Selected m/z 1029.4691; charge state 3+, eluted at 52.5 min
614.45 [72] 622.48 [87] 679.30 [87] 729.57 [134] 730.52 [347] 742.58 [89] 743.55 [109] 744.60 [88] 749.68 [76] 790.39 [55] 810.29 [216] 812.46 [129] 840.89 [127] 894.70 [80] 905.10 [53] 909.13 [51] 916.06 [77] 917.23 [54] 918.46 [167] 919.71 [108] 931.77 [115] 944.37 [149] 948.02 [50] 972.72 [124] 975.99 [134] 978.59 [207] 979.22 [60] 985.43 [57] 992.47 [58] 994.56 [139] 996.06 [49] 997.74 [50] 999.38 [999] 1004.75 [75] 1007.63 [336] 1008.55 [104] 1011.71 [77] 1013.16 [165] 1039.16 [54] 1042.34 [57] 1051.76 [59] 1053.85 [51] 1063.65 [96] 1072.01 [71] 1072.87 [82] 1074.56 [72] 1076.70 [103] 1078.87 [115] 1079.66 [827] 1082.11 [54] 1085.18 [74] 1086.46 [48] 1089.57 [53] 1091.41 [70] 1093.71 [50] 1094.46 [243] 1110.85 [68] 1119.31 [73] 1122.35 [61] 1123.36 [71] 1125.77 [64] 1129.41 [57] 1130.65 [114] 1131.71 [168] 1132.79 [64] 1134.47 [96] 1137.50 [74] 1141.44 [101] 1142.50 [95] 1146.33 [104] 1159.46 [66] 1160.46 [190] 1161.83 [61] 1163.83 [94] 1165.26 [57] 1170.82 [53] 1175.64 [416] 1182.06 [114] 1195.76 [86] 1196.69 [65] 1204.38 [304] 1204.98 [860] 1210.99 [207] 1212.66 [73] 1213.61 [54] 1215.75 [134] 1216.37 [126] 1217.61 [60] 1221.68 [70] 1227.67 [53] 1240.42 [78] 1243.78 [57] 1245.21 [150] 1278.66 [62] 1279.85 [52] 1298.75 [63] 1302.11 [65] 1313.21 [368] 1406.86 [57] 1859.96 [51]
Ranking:
  GLP(+15.99)GPP(+15.99)GAP(+15.99)GPQGFQGPP(+15.99)GEPGEP(+15.99)GGSGP(+15.99)MGPR, speculative, 25%
Fragment matches: 679.30 [b8] | 812.46 [y17^2] | 840.89 [y18^2] | 905.10 [y19^2] | 918.46 [a11] | 944.37 [y10] | 978.59 [y20^2] | 1007.63 [b22^2] | 1072.01 [b23^2] | 1074.56 [b12] | 1130.65 [y12] | 1131.71 [b13] | 1132.79 [b13+i] | 1195.76 [y25-18^2] | 1204.98 [y25^2] | 1227.67 [y13] | 1278.66 [b14] | 1279.85 [b14+i] | 1406.86 [b15] | 1859.96 [b20]

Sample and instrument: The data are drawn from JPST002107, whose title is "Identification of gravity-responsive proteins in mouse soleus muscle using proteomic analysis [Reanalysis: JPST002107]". Material from Mus musculus was analysed. Conditions of this sample: strain: C57BL/6J; material: soleus muscle; treatment: hypergravity. Digestion protease: trypsin. Spectra were acquired on LTQ Orbitrap Elite. Fragment m/z values are accurate only to about 0.5.